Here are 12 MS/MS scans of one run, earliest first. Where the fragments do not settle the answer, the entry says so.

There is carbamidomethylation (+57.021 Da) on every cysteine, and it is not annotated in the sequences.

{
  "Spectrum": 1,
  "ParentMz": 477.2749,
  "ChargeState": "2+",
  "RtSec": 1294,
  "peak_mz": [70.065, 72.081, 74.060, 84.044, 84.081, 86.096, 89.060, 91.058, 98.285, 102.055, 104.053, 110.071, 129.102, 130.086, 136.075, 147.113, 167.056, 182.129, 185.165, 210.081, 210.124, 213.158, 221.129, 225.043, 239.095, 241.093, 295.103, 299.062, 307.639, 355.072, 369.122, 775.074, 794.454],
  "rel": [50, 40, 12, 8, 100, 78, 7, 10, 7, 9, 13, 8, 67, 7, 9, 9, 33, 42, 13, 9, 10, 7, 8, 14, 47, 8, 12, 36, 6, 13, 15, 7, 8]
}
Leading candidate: unassigned

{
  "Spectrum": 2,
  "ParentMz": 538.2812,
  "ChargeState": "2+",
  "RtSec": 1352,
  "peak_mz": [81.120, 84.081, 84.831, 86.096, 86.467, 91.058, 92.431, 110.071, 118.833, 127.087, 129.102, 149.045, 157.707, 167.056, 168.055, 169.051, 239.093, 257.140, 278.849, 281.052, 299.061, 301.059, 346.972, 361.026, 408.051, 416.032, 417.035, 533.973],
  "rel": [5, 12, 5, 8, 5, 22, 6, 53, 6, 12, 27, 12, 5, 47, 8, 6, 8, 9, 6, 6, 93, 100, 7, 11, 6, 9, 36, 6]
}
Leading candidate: unknown

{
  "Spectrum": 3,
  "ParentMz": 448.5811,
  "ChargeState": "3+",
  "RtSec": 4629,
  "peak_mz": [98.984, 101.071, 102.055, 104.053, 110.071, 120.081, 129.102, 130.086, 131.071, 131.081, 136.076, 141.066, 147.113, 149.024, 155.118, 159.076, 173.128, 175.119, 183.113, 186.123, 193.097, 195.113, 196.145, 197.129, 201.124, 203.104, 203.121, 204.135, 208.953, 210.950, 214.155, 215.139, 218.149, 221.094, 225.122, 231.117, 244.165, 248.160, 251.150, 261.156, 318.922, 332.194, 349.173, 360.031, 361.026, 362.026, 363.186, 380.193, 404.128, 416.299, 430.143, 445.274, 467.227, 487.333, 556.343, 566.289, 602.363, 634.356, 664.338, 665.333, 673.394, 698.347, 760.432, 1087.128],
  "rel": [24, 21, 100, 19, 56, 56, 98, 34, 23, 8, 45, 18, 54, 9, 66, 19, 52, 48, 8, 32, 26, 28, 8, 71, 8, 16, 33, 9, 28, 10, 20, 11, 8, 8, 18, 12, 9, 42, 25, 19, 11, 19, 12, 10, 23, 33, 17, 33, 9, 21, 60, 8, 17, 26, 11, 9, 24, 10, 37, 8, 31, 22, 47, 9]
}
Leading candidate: QLENVSADALKR (prob. 0.98)
Peaks accounted for:
m/z 102.055: Imm-E
m/z 175.119: y1
m/z 760.432: y7
m/z 673.394: y6
m/z 487.333: y4
m/z 602.363: y5
m/z 416.299: y3
m/z 101.071: a1
m/z 214.155: a2
m/z 225.122: b2-NH3
m/z 467.227: b4-H2O
m/z 566.289: b5-H2O

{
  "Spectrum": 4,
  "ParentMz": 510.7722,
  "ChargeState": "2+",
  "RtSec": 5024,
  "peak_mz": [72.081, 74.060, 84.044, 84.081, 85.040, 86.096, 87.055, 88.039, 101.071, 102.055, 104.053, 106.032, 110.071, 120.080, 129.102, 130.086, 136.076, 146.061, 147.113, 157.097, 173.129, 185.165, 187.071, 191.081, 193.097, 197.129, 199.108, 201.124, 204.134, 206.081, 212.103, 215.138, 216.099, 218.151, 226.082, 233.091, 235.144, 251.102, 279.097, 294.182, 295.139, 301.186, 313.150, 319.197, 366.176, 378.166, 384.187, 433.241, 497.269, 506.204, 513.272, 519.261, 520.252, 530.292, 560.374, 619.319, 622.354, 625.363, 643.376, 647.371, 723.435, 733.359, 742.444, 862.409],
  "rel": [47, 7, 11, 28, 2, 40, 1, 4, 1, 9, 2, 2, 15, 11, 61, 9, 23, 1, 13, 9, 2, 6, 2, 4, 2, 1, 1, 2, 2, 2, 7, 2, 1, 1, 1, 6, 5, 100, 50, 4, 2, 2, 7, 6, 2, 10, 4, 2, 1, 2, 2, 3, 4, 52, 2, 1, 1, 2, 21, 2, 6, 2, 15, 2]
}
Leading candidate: DYVLPNTAK (prob. 0.98)
Peaks accounted for:
m/z 251.102: a2
m/z 129.102: y1-H2O
m/z 530.292: y5
m/z 279.097: b2
m/z 72.081: Imm-V
m/z 86.096: Imm-L/I
m/z 84.081: Imm-K-NH3
m/z 136.076: Imm-Y
m/z 643.376: y6
m/z 742.444: y7
m/z 147.113: y1
m/z 378.166: b3
m/z 130.086: y1-NH3
m/z 74.060: Imm-T
m/z 313.150: internal-PNT
m/z 212.103: internal-PN
m/z 319.197: y3
m/z 384.187: internal-PNTA
m/z 88.039: a1
m/z 295.139: internal-PNT-H2O
m/z 433.241: y4
m/z 625.363: y6-H2O
m/z 201.124: y2-NH3
m/z 301.186: y3-H2O
m/z 216.099: internal-NT
m/z 218.151: y2
m/z 87.055: Imm-N

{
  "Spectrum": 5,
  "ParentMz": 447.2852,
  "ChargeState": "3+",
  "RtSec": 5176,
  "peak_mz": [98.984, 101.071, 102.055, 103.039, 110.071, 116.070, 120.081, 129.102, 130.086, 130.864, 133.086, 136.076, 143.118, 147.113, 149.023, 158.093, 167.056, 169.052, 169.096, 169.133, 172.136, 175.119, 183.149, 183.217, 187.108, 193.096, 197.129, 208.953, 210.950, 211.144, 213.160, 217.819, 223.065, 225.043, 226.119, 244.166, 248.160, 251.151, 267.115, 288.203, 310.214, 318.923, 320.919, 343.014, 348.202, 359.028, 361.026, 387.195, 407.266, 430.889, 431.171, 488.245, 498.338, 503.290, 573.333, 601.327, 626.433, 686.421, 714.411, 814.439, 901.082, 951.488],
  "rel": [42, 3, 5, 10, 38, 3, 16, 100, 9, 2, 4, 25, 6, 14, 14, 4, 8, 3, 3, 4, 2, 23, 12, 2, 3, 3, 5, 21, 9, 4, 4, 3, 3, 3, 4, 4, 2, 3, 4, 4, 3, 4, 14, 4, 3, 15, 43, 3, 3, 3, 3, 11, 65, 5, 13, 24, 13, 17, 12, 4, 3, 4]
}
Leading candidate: RTETLIKPILR (prob. 0.95)
Peaks accounted for:
m/z 498.338: y4
m/z 601.327: b5
m/z 175.119: y1
m/z 686.421: a6
m/z 626.433: y5
m/z 573.333: a5
m/z 714.411: b6
m/z 488.245: b4
m/z 102.055: Imm-E
m/z 158.093: y1-NH3
m/z 288.203: y2
m/z 387.195: b3

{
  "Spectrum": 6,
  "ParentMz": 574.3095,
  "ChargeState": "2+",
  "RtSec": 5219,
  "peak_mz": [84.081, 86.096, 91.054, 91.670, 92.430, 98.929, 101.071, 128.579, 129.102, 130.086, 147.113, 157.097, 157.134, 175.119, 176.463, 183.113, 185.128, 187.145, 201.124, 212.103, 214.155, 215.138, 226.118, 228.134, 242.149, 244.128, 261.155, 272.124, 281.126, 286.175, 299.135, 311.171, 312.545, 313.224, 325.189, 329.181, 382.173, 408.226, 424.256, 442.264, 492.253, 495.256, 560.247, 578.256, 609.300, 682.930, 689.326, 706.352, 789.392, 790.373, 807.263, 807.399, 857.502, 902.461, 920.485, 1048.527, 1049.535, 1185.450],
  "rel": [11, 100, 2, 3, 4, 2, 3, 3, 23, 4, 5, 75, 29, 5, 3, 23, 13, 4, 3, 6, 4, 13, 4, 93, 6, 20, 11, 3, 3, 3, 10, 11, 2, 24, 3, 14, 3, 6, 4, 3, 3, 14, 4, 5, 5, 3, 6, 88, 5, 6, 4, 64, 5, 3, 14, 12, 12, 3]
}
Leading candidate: NITILCATNK (prob. 0.75); else other (prob. 0.25)
Peaks accounted for:
m/z 86.096: Imm-L/I
m/z 228.134: b2
m/z 706.352: y6
m/z 129.102: y1-H2O
m/z 244.128: y2-NH3
m/z 329.181: b3
m/z 920.485: y8
m/z 215.138: internal-IT
m/z 84.081: Imm-K-NH3
m/z 261.155: y2
m/z 311.171: b3-H2O
m/z 689.326: y6-NH3
m/z 147.113: y1
m/z 130.086: y1-NH3
m/z 187.145: internal-IT-CO
m/z 424.256: b4-H2O
m/z 902.461: y8-H2O
m/z 442.264: b4

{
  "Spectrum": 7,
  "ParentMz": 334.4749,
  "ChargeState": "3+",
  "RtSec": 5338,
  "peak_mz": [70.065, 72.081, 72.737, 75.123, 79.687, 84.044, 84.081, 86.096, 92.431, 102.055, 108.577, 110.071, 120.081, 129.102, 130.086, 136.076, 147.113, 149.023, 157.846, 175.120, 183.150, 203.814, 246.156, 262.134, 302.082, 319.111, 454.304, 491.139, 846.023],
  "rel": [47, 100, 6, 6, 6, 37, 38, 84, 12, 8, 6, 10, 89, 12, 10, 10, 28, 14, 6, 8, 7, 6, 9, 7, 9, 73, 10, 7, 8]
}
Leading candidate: none found

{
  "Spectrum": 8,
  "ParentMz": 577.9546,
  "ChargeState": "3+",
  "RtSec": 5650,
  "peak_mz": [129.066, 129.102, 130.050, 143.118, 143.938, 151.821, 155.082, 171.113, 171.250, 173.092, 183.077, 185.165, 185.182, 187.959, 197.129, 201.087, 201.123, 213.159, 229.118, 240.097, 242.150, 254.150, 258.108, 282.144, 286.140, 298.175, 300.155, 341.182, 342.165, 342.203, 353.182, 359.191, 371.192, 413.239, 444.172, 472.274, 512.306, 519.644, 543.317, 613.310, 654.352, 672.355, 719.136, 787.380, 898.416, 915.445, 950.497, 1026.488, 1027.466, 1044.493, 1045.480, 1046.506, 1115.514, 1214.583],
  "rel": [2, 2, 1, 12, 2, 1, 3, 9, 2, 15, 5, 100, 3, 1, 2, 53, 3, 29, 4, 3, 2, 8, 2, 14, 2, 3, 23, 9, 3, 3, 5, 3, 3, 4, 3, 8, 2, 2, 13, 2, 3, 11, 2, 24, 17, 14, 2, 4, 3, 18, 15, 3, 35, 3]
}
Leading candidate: no confident match

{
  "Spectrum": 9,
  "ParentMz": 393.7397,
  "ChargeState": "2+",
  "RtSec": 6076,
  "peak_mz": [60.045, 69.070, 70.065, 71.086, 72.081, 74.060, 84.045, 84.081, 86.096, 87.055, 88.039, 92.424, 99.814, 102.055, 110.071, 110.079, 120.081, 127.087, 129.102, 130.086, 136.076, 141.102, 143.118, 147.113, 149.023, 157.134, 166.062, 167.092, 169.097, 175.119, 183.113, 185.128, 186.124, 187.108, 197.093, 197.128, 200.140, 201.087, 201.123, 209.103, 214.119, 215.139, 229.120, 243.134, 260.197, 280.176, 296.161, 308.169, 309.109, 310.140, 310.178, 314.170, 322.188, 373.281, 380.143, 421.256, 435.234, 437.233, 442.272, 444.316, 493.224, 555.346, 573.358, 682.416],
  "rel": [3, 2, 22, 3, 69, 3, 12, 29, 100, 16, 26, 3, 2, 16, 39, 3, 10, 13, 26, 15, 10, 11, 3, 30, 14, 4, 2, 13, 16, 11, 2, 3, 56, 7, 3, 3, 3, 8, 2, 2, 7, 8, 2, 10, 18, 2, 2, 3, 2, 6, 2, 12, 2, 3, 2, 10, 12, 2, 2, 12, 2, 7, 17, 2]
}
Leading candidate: NVEALLK (prob. 0.80); else other (prob. 0.20)
Peaks accounted for:
m/z 86.096: Imm-L/I
m/z 72.081: Imm-V
m/z 186.124: a2
m/z 147.113: y1
m/z 84.081: Imm-K-NH3
m/z 129.102: y1-H2O
m/z 260.197: y2
m/z 573.358: y5
m/z 102.055: Imm-E
m/z 87.055: a1
m/z 130.086: y1-NH3
m/z 84.045: Imm-E-H2O
m/z 314.170: internal-EAL
m/z 444.316: y4
m/z 201.087: internal-EA
m/z 214.119: b2
m/z 555.346: y5-H2O
m/z 157.134: internal-AL-CO
m/z 373.281: y3
m/z 197.093: b2-NH3
m/z 185.128: internal-AL
m/z 229.120: internal-VE
m/z 296.161: internal-EAL-H2O
m/z 201.123: internal-VE-CO

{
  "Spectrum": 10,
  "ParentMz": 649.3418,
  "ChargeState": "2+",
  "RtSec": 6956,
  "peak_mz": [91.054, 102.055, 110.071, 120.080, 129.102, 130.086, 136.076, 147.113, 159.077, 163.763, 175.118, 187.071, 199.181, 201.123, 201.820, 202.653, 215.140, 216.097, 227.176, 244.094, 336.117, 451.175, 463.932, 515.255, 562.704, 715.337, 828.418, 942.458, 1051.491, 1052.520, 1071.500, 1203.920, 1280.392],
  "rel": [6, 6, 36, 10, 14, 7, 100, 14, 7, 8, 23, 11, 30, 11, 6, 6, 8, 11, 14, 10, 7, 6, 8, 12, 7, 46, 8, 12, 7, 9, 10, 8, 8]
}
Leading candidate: LLENIAENPER (prob. 0.98)
Peaks accounted for:
m/z 715.337: y6
m/z 199.181: a2
m/z 175.118: y1
m/z 227.176: b2
m/z 942.458: y8
m/z 515.255: y4
m/z 1071.500: y9
m/z 828.418: y7
m/z 102.055: Imm-E

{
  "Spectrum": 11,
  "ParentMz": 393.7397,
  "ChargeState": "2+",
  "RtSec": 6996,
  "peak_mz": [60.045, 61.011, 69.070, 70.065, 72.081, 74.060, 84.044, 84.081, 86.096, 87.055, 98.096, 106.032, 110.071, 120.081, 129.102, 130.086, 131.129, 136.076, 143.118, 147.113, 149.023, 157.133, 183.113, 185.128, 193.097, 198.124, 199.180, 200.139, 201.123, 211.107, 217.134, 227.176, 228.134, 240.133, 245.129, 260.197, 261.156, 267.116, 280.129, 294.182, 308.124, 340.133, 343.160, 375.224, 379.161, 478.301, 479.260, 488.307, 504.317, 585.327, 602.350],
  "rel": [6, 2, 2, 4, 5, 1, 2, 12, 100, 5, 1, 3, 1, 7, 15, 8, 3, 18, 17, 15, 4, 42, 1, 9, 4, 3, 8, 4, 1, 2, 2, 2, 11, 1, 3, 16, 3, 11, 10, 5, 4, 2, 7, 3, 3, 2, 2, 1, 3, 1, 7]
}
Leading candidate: ALNLDIK (prob. 0.85); else other (prob. 0.15)
Peaks accounted for:
m/z 86.096: Imm-L/I
m/z 157.133: a2
m/z 260.197: y2
m/z 147.113: y1
m/z 129.102: y1-H2O
m/z 84.081: Imm-K-NH3
m/z 228.134: internal-LN
m/z 185.128: b2
m/z 130.086: y1-NH3
m/z 343.160: internal-NLD
m/z 602.350: y5
m/z 87.055: Imm-N
m/z 200.139: internal-LN-CO
m/z 375.224: y3
m/z 488.307: y4
m/z 585.327: y5-NH3

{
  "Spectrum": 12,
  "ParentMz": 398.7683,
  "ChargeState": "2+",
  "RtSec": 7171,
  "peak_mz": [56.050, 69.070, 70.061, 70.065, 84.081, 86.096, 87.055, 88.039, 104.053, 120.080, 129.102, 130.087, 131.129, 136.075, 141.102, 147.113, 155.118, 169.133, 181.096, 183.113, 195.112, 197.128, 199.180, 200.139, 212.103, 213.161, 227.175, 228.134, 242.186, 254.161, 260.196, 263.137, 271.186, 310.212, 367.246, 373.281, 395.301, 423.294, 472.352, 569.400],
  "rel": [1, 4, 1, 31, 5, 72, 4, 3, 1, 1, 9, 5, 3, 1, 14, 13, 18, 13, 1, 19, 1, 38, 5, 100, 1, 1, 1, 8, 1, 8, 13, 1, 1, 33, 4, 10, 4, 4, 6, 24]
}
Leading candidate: NIPVIIK (prob. 0.85); else other (prob. 0.15)
Peaks accounted for:
m/z 200.139: a2
m/z 86.096: Imm-L/I
m/z 197.128: internal-PV
m/z 310.212: internal-IPV
m/z 70.065: Imm-P
m/z 569.400: y5
m/z 260.196: y2
m/z 147.113: y1
m/z 169.133: internal-PV-CO
m/z 373.281: y3
m/z 129.102: y1-H2O
m/z 228.134: b2
m/z 472.352: y4
m/z 130.087: y1-NH3
m/z 84.081: Imm-K-NH3
m/z 199.180: internal-II-CO
m/z 423.294: internal-IPVI
m/z 87.055: a1
m/z 242.186: y2-H2O
m/z 227.175: internal-II
m/z 213.161: internal-VI

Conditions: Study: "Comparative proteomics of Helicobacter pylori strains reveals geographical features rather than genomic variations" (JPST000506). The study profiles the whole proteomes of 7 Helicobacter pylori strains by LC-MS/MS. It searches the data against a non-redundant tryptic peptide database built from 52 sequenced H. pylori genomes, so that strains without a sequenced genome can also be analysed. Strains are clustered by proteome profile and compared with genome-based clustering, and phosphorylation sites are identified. Recorded for this sample: organism: Helicobacter pylori. The digestion used trypsin.